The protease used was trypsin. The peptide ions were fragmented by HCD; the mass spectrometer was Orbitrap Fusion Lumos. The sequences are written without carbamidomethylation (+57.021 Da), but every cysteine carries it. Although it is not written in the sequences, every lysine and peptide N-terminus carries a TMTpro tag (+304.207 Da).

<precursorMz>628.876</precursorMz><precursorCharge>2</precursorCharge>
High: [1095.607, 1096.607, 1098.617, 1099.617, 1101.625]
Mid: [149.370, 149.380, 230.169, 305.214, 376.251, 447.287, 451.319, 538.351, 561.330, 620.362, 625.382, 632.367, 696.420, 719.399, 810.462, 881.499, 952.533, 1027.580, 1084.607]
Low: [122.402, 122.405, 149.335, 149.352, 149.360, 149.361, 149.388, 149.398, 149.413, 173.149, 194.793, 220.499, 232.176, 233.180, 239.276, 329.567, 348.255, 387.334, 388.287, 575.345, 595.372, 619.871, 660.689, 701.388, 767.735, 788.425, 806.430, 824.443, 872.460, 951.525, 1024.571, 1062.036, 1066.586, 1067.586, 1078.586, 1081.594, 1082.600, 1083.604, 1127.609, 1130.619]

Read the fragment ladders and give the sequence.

The precursor sits at m/z 628.876 with charge 2+, so the neutral mass is 1255.737 Da.

y ladder, starting at 19.018 for water plus a proton, read from the C-terminus:
y1 451.319: +432.301 = K(+304.21)
y2 538.351: +87.032 = S
y3 625.382: +87.031 = S
y4 696.420: +71.038 = A
y5 810.462: +114.042 = N
y6 881.499: +71.037 = A
From the end of the y ladder to the whole peptide (MH+): 375.25 = A with the terminal +304.21

b fragments, read from the N-terminus, starting with one proton (1.007):
b1 376.251: +375.244 = A with the terminal +304.21
b2 447.287: +71.036 = A
b3 561.330: +114.043 = N
b4 632.367: +71.037 = A
b5 719.399: +87.032 = S
b6 806.430: +87.031 = S
Going from the last b ion to the whole peptide (MH+ minus water): 432.30 = K(+304.21)

For the matched peptide, AANASSK, the calculated mass is 1255.738 Da.

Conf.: 0.99
Assignments:
- b1, 376.251
- y6, 881.499
- tag ion, 305.214
- b3, 561.330
- y5, 810.462
- y3, 625.382
- b5, 719.399
- p-17^2+, 620.362
- y2, 538.351
- b2, 447.287
- b4, 632.367
- y1, 451.319
- y4, 696.420
- b6, 806.430
- p-18^2+, 619.871
- a1, 348.255
- b5-18, 701.388
- b6-18, 788.425